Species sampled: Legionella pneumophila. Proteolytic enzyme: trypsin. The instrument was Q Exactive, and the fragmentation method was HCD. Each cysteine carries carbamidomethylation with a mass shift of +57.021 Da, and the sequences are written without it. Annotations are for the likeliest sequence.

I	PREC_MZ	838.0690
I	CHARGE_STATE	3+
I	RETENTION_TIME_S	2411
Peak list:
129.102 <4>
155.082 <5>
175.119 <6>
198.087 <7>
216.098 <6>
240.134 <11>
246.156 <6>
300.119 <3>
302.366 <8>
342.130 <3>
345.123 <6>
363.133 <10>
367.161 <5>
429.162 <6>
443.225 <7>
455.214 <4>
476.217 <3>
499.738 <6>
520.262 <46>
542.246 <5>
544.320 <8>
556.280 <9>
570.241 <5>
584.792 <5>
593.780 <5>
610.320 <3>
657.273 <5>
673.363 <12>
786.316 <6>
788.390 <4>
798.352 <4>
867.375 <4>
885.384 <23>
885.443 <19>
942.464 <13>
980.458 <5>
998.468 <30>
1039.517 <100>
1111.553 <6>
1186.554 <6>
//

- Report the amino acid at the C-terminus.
  It is arginine (R).

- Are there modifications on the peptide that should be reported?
  Yes; oxidation on M14.

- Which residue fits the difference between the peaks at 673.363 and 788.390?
  Gap: 115.027 | Match: aspartate (D) | Residue mass: 115.027

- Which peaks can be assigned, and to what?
  y1 = 175.12 | y2 = 246.16 | y5 = 544.32 | y6 = 673.36 | y7 = 788.39 | y8 = 885.44 | y8²⁺ = 443.23 | y9 = 942.46 | y10 = 1039.52 | y10²⁺ = 520.26 | y11 = 1186.55 | y11²⁺ = 593.78 | b3 = 300.12 | b4 = 429.16 | b5 = 542.25 | b6 = 657.27 | b7 = 786.32 | b8 = 885.38 | b9 = 998.47 | b10 = 1111.55 | b8-H2O = 867.38 | b9-H2O = 980.46 | internal PG = 155.08 | internal GSA-H2O = 198.09 | internal GSA = 216.10 | internal PDE = 342.13 | internal GSAM[Oxidation] = 363.13 | internal PGPD = 367.16 | internal PDEL = 455.21 | internal PDELD = 570.24

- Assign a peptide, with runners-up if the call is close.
  SPDELDEVIIGSAM[Oxidation]PGPDEANIAR
Posterior probability: 0.99

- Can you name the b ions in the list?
  b3, b4, b5, b6, b7, b8, b9 and b10.